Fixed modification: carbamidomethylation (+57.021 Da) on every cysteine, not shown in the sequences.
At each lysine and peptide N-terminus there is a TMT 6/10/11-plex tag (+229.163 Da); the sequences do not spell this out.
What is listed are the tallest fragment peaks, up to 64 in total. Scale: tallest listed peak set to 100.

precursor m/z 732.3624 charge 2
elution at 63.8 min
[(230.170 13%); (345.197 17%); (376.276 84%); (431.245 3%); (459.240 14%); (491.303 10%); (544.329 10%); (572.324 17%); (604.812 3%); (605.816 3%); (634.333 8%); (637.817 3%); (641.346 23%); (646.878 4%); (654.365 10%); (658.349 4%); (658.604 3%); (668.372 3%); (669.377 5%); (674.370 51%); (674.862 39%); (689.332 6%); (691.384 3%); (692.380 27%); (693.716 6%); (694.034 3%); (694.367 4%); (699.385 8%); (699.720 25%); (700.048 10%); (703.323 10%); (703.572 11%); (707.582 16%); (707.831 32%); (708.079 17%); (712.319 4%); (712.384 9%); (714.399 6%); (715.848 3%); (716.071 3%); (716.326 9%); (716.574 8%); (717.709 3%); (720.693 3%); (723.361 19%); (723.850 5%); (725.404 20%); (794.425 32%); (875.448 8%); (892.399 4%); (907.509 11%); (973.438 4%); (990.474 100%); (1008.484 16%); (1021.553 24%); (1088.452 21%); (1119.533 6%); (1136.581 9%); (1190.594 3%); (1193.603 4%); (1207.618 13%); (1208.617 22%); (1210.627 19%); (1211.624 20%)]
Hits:
#1 DNIS(+79.97)AYDK, almost certain, 99%
Modifications: phosphorylation on S4
Explained intensity: 51%
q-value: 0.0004
Protein: Sentrin-specific protease 1 (PF3D7_1233900, Q8I583)
Location: 195-202
Measured neutral mass: 1462.710 Da
Assigned peaks:
990.474 → b7-H3PO4
376.276 → y1
794.425 → y5-H3PO4
1021.553 → y7-H3PO4
641.346 → b4-H3PO4
1088.452 → b7
725.404 → y4
723.361 → precursor-H2O++
572.324 → b3
345.197 → b1
459.240 → b2
230.170 → cleaved tag
907.509 → y6-H3PO4
654.365 → y3
544.329 → a3
491.303 → y2
712.384 → b5-H3PO4
875.448 → b6-H3PO4
1119.533 → y7
723.850 → precursor-NH3++
892.399 → y5
431.245 → a2

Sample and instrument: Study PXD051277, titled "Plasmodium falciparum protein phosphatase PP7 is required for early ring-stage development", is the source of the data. The sample was obtained from Plasmodium falciparum 3D7. The sample: strain: 3D7 DiCre PP7-HA:loxP; material: schizonts (saponin-lysed parasite pellet); medium: RPMI 1640 with Albumax II in human erythrocytes; extract: SMOAC phosphopeptide enrichment, basic reversed-phase fractionation; tmt channels: vehicle (DMSO) vs rapamycin-induced PP7 disruption, 5 each; fraction: fraction 4. Proteolysis was carried out with trypsin. Tandem mass spectra were obtained on Orbitrap Eclipse by means of CID fragmentation.